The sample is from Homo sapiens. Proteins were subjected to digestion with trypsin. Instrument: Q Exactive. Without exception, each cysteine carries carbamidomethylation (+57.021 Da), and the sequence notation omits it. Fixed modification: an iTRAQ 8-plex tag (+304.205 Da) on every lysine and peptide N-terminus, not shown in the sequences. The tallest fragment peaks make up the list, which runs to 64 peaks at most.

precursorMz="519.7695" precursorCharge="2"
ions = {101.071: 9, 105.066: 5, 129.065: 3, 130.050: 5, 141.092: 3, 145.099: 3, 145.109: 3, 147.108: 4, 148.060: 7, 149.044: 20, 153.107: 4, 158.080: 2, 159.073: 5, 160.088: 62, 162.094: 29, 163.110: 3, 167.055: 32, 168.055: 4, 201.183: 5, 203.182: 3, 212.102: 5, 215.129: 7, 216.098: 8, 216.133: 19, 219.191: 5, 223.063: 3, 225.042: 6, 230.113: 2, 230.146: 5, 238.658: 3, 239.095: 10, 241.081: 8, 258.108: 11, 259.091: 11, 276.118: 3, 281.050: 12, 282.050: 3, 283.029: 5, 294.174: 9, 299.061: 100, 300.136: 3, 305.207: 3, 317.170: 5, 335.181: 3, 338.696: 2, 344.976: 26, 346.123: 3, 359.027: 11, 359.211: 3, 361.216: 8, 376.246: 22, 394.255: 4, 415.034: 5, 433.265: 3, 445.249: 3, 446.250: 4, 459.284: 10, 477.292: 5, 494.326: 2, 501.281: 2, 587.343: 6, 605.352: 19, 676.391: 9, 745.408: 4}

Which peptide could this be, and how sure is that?
ATQASQE, confident

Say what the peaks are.
376.246 (b1), 605.352 (b3), 259.091 (y2-NH3), 258.108 (y2-H2O), 459.284 (b2-H2O), 676.391 (b4), 101.071 (imm. Q), 148.060 (y1), 587.343 (b3-H2O), 130.050 (y1-H2O), 477.292 (b2), 745.408 (b5-H2O), 346.123 (y3-NH3), 276.118 (y2)

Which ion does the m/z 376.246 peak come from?
Ion: b1. m/z: 376.246. Corresponds to the first residue (A), charge 1+.

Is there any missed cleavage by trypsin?
Missed cleavages: none.

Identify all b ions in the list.
b1, b2, b3 and b4.